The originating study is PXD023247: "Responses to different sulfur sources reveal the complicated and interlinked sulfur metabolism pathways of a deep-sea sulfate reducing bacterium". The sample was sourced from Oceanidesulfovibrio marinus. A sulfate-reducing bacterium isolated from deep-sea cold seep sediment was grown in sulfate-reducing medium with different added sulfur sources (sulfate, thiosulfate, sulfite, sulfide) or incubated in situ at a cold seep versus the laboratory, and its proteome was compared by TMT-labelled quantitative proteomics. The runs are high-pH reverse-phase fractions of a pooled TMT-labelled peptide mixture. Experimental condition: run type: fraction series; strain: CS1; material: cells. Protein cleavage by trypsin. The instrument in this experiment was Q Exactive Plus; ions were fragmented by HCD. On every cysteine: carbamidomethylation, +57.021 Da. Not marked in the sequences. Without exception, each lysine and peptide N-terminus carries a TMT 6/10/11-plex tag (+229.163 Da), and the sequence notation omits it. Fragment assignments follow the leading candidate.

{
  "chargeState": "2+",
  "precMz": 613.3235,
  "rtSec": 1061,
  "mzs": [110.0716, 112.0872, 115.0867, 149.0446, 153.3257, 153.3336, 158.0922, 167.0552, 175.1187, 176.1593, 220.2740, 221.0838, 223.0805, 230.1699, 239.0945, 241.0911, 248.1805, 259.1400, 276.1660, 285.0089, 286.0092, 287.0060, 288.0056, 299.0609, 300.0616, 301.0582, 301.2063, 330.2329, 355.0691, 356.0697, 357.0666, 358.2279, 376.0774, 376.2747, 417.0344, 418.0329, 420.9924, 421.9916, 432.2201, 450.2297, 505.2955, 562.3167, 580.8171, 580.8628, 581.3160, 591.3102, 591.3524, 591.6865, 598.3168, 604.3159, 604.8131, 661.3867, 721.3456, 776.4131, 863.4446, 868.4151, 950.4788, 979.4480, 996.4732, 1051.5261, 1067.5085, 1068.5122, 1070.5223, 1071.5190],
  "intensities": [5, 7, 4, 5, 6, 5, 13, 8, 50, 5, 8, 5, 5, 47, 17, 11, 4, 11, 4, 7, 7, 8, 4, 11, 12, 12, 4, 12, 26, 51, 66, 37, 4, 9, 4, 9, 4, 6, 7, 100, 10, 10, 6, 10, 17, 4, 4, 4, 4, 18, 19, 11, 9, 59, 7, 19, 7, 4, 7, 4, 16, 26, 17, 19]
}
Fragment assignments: 450.2297 is y4; 776.4131 is b5; 175.1187 is y1; 230.1699 is cleaved tag; 358.2279 is b1; 868.4151 is y8; 604.8131 is precursor-17^2; 604.3159 is precursor-18^2; 158.0922 is y1-17; 330.2329 is a1; 661.3867 is b4; 259.1400 is y2-17; 562.3167 is b3; 505.2955 is b2; 721.3456 is y7; 432.2201 is y4-18; 950.4788 is b7; 863.4446 is b6; 112.0872 is imm(R-17); 1051.5261 is b8; 276.1660 is y2
Suggested sequence: QFGVDSSTR [99%]
Molecular formula: C49[13C]4H85N14[15N]O18
Error: +1.9 ppm
Intensity explained: 50%
Bonds covered: 8 of 8
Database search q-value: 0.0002
Protein: Serine/threonine protein kinase (E8L03_11375, A0ABX6NFZ8)
Location: 146-154